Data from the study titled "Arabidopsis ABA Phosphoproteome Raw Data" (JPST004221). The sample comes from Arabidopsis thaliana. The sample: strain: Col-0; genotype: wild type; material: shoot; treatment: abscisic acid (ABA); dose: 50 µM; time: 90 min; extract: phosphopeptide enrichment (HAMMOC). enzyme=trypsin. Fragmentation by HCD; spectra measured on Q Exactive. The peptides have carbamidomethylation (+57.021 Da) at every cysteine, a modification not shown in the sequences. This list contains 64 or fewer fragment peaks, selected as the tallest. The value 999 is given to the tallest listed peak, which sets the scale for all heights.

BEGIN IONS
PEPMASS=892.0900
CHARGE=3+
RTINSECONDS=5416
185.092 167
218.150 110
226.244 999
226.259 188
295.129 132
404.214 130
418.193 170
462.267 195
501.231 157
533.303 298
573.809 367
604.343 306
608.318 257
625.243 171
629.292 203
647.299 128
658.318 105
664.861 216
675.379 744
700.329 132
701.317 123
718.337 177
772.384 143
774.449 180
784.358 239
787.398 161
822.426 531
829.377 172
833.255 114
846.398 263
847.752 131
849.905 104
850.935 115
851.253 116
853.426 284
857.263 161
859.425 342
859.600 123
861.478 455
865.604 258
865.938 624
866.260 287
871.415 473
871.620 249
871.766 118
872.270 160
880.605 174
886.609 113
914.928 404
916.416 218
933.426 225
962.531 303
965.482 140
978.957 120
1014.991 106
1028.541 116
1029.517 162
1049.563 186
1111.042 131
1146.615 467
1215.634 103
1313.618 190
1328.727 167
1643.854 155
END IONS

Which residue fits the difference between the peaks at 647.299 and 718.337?
The gap equals 71.038 and corresponds to alanine (A), which has a residue mass of 71.037.

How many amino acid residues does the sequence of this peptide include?
Residues: 26.

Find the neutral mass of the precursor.
2673.248 Da, obtained as 3 × (m/z − 1.00728).

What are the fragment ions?
* 462.267 = y4
* 533.303 = y5 +A
* 604.343 = y6 +A
* 675.379 = y7 +A
* 774.449 = y8 +V
* 861.478 = y9 +S
* 962.531 = y10 +T
* 1049.563 = y11 +S
* 1146.615 = y12 +P
* 573.809 = y12 2+
* 1313.618 = y13 +S[+79.9663]
* 871.415 = y17 2+
* 914.928 = y18 2+ +S
* 978.957 = y19 2+ +Q
* 418.193 = b4
* 647.299 = b6 +TQ
* 718.337 = b7 +A
* 846.398 = b8 +Q
* 933.426 = b9 +S
* 1215.634 = y13-H3PO4
* 608.318 = y13-H3PO4 2+
* 1328.727 = y14-H3PO4
* 664.861 = y14-H3PO4 2+
* 1643.854 = y17-H3PO4
* 822.426 = y17-H3PO4 2+
* 865.938 = y18-H3PO4 2+
* 965.482 = y20-H3PO4 2+
* 1029.517 = y21-H3PO4 2+
* 185.092 = b2-H2O
* 501.231 = b5-H2O
* 629.292 = b6-H2O
* 700.329 = b7-H2O
* 701.317 = b7-NH3
* 829.377 = b8-NH3
* 859.425 = parent-H3PO4 3+

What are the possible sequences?
TTNTTQAQSPSMLS[+79.9663]PSTSVAAASSLR
Estimated confidence: 0.99